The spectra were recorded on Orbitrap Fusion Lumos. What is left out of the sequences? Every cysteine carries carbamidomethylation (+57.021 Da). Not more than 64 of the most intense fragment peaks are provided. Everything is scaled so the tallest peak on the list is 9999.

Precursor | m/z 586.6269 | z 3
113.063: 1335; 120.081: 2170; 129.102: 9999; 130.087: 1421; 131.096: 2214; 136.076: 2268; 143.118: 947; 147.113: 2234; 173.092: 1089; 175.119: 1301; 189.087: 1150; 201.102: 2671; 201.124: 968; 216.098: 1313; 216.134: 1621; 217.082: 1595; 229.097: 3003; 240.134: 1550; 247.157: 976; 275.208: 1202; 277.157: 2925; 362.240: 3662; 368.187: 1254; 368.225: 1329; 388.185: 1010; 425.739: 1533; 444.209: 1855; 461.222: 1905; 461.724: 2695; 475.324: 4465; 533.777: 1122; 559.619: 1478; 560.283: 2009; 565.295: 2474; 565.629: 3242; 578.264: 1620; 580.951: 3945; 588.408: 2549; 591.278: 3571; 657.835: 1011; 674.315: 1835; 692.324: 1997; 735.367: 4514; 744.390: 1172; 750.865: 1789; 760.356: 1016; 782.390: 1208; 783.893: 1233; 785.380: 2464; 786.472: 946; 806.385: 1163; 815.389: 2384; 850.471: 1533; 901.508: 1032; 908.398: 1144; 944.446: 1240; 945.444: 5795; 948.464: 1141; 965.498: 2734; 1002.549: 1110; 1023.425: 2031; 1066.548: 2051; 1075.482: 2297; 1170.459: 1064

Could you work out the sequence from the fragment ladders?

Precursor: m/z 586.6269; charge: 3+; neutral mass: 1756.859 Da.

y ladder as read from the C-terminus, with water plus a proton (19.018) as the base:
y1 147.113: +128.095 = K
y2 275.208: +128.095 = K
y3 362.240: +87.032 = S
y4 475.324: +113.084 = L/I
y5 588.408: +113.084 = L/I
y7 850.471: +262.063 = perhaps D + M(+15.99), or M + M (order unknown)
y8 965.498: +115.027 = D
y9 1066.548: +101.050 = T
From the last y ion to the whole peptide (MH+): 691.32 = a stretch of undetermined residues

The b ladder begins at 1.007 (a proton) and is read from the N-terminus:
b(n) 444.209: +443.202 = a stretch of undetermined residues
b(n) 591.278: +147.069 = F
b(n) 692.324: +101.046 = T
b(n) 908.398: +216.074 = perhaps D + T, or E + S (order unknown)
b(n) 1023.425: +115.027 = D
b(n) 1170.459: +147.034 = M(+15.99)

Reading, N- to C-terminus: [443.202 Da]FTTDDM[Oxidation]LLSKK (unresolved stretches are given as masses). L is written for L/I.

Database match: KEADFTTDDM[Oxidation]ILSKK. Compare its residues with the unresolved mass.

443.202 = KEAD (calculated 443.202)
Total: 1756.855 Da calculated, 1756.859 Da from the precursor.

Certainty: 0.99
Assigned peaks: 120.081 = imm. F, 129.102 = y1-H2O, 130.087 = y1-NH3, 147.113 = y1, 189.087 = TD-CO internal, 201.124 = LS internal, 216.134 = SK internal, 217.082 = TD internal, 240.134 = b2-H2O, 275.208 = y2, 362.240 = y3, 368.225 = y6++, 388.185 = b7-H2O++, 425.739 = y7++, 444.209 = b4, 475.324 = y4, 533.777 = y9++, 565.295 = parent-CH4SO+++, 565.629 = parent-CH4SO+++ M+1, 580.951 = parent-NH3+++, 588.408 = y5, 591.278 = b5, 657.835 = y11++, 674.315 = b6-H2O, 692.324 = b6, 750.865 = y13++, 786.472 = y7-CH4SO, 806.385 = b14++, 815.389 = y14++, 850.471 = y7, 901.508 = y8-CH4SO, 908.398 = b8, 948.464 = y8-NH3, 965.498 = y8, 1002.549 = y9-CH4SO, 1023.425 = b9, 1066.548 = y9, 1170.459 = b10